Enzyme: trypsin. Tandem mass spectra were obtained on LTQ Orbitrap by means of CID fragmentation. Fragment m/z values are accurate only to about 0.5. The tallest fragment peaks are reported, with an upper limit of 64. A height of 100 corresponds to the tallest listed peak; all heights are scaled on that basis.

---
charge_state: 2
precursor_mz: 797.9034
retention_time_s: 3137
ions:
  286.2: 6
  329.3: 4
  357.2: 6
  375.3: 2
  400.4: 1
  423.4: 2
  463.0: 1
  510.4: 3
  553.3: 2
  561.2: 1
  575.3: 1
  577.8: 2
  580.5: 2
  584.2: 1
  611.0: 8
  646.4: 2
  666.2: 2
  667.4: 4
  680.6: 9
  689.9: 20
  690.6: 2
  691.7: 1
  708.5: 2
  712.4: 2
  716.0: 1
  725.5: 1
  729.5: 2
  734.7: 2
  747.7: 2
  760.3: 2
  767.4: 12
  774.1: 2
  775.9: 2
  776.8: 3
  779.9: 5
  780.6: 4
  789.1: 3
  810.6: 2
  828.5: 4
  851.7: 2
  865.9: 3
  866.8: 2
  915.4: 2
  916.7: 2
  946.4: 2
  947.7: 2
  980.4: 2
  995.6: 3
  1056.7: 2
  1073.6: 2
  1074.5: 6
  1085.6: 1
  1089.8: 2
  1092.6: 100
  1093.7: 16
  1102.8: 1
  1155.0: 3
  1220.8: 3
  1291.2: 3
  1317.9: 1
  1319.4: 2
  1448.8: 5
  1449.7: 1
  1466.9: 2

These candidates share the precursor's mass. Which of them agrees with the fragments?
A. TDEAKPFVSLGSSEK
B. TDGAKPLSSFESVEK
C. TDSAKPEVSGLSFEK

Answer: C
The number of matched b and y ions is 5 for A, 7 for B and 20 for C.

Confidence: 99%
Peak labels:
* 286.2 = b3-H2O
* 357.2 = b4-H2O
* 510.4 = y4
* 611.0 = y11^2+
* 680.6 = y6
* 689.9 = y13^2+
* 729.5 = b7
* 767.4 = y7
* 789.1 = precursor-H2O^2+
* 828.5 = b8
* 995.6 = y9
* 1074.5 = y10-H2O
* 1085.6 = b11
* 1092.6 = y10
* 1093.7 = y10 isotope
* 1220.8 = y11
* 1448.8 = b14
* 1449.7 = b14 isotope